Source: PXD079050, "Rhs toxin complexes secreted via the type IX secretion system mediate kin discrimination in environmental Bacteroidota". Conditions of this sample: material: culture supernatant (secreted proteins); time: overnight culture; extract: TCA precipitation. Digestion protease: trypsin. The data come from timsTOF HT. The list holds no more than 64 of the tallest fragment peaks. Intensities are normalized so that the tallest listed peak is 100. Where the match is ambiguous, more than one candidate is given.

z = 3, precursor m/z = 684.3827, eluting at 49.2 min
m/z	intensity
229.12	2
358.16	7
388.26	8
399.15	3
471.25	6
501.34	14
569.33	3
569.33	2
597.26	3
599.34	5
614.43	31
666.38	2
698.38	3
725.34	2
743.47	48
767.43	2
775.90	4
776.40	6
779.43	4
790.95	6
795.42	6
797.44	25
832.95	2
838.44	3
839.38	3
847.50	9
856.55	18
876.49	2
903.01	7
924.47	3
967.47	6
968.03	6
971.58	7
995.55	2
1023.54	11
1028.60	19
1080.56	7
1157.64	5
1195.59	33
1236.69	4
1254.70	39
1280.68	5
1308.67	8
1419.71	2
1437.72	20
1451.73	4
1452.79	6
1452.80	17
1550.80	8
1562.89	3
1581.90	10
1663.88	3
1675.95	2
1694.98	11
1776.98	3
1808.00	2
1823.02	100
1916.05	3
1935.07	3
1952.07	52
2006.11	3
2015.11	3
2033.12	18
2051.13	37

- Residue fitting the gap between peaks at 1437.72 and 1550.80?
  The spacing of 113.08 matches leucine or isoleucine (L/I), whose residue mass is 113.08.

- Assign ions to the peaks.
  b2 (229.12), b3 (358.16), y3 (388.26), internal PEGD (399.15), b4 (471.25), y4 (501.34), internal PTPEGD (597.26), b5 (599.34), y5 (614.43), y6 (743.47), b14++ (775.90), b14++ M+1 (776.40), b7-H2O (779.43), y14++ (790.95), b7 (797.44), y15++ (847.50), y7 (856.55), b8-H2O (876.49), y16-H2O++ (903.01), y17-NH3++ (968.03), y8 (971.58), a9 (995.55), b9 (1023.54), y9 (1028.60), b10 (1080.56), y10 (1157.64), b11 (1195.59), y11-H2O (1236.69), y11 (1254.70), a12 (1280.68), b12 (1308.67), b13-H2O (1419.71), b13 (1437.72), y13 (1452.79), b14 (1550.80), y14-H2O (1562.89), b15 (1663.88), b16 (1776.98), y16 (1823.02), y17 (1952.07), precursor (2051.13)

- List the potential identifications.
  VEELKPTPEGDLEILLQK
Confidence: firm